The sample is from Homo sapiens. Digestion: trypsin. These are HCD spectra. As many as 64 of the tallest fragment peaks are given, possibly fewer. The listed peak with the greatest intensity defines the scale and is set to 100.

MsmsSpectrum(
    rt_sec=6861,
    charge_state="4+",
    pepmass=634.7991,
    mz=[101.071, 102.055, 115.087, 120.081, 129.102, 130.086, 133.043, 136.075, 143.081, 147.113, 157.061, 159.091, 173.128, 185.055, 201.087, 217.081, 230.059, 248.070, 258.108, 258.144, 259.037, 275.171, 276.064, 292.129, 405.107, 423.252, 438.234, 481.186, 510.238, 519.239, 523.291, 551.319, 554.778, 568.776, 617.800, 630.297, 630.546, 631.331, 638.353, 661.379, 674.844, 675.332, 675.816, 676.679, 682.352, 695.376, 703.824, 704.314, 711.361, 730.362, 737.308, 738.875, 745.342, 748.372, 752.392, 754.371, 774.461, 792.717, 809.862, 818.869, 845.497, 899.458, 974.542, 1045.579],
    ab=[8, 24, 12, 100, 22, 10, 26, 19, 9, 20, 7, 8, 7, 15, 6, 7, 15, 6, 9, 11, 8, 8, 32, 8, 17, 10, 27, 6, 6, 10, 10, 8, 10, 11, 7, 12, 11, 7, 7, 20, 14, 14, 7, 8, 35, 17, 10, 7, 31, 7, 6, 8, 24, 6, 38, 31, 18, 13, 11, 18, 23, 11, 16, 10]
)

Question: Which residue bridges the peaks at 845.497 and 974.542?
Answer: The peaks are 129.045 apart, matching glutamate (E) with residue mass 129.043.

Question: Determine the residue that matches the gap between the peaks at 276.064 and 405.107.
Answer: It works out to 129.043, which fits glutamate (E) (residue mass 129.043).

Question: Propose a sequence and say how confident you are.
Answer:
* C[+57.0215]DESPSREVQSSEAEALARTWK | 0.99

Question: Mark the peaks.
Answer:
101.07 imm(Q)
102.06 imm(E)
129.10 y1-H2O
130.09 y1-NH3
133.04 a1
147.11 y1
159.09 imm(W)
201.09 int EA
217.08 int ES
248.07 a2
276.06 b2
405.11 b3
423.25 y7^2
481.19 b8^2
523.29 y9^2
630.30 precursor-H2O^4
630.55 precursor-NH3^4
631.33 y11^2
661.38 y5
674.84 y12^2
682.35 y18^3
711.36 y19^3
730.36 y13-NH3^2
738.88 y13^2
754.37 y20^3
774.46 y6
792.72 y21^3
845.50 y7
974.54 y8
1045.58 y9

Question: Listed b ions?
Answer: b2, b3 and b8.

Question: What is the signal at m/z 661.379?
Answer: The peak at m/z 661.379 belongs to y5, i.e. the last 5 residues (ARTWK), charge 1+.

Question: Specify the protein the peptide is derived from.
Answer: GTP-binding protein Di-Ras2 (DIRAS2, Q96HU8), residues 123 to 144.

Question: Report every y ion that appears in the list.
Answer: y1, y5, y6, y7, y8, y9, y11, y12, y13, y18, y19, y20 and y21.